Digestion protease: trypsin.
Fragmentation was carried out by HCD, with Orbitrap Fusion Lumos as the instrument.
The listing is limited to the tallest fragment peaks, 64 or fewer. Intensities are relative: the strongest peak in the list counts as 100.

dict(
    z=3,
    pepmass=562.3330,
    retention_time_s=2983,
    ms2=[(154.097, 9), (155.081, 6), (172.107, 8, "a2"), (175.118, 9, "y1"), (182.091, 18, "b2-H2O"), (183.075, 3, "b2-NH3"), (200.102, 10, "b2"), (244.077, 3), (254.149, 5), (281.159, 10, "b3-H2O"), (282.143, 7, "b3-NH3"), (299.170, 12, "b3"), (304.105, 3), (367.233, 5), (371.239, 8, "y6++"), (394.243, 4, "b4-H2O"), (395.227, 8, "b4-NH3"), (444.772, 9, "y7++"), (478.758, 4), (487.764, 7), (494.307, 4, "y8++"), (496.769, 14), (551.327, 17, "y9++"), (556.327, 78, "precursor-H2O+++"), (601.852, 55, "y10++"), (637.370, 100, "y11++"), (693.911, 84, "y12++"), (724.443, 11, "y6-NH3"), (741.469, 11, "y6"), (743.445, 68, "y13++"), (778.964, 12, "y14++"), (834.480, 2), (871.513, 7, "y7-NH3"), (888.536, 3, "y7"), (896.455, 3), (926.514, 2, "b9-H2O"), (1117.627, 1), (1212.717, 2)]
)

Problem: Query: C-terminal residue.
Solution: Arginine (R)

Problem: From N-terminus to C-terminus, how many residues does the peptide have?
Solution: It has 15 residues.

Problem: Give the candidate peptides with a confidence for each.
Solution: {"QAVLATNVFPSLLRR": 0.99}

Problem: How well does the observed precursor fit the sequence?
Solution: The m/z should be 562.3334 in theory, so the error is -0.7 ppm.

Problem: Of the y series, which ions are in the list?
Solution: y1, y6, y7, y8, y9, y10, y11, y12, y13 and y14.